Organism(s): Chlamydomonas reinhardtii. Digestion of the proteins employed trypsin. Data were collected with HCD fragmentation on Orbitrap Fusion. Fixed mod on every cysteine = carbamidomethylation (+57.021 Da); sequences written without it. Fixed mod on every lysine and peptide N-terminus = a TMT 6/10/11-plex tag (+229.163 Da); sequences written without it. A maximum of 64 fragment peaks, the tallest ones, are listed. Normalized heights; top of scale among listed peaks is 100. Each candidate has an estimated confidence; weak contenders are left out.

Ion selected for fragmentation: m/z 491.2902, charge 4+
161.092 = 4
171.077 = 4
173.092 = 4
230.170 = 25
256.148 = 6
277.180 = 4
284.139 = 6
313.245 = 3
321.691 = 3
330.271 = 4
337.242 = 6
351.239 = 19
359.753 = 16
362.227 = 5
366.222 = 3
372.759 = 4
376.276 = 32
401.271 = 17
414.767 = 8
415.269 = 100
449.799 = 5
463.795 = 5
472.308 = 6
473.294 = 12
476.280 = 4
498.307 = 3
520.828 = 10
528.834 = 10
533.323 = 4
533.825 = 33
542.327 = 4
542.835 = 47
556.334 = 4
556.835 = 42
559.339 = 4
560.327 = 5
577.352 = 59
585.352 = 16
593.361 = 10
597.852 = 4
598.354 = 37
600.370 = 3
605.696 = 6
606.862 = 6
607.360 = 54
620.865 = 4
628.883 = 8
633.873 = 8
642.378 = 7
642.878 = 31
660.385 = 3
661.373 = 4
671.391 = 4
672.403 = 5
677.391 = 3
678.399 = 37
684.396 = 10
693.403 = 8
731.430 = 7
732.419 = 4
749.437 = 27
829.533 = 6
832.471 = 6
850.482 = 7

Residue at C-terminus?
Lysine (K)

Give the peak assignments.
376.276 (y1) | 577.352 (y3) | 678.399 (y4) | 749.437 (y5) | 850.482 (y6) | 351.239 (b2 2+) | 829.533 (b3) | 415.269 (b3 2+) | 463.795 (b4 2+) | 556.835 (b5 2+) | 607.360 (b6 2+) | 642.878 (b7 2+) | 693.403 (b8 2+) | 472.308 (y2-H2O) | 473.294 (y2-NH3) | 559.339 (y3-H2O) | 560.327 (y3-NH3) | 660.385 (y4-H2O) | 661.373 (y4-NH3) | 731.430 (y5-H2O) | 832.471 (y6-H2O) | 598.354 (b6-H2O 2+) | 633.873 (b7-H2O 2+) | 684.396 (b8-H2O 2+) | 173.092 (internal TA) | 284.139 (internal PW) | 230.170 (intact tag)

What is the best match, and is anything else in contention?
NKQPWTATSNK
Confidence: secure, 99%
Runners-up: none

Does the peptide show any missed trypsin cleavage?
1, located after K2.

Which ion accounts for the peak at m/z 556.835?
m/z 556.835, ion b5 2+, the first 5 residues (NKQPW), charge 2+.

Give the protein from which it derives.
FAS1 domain-containing protein (CHLRE_09g394200v5, A0A2K3DDA0), residues 52 to 62.

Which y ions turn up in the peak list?
y1, y3, y4, y5 and y6.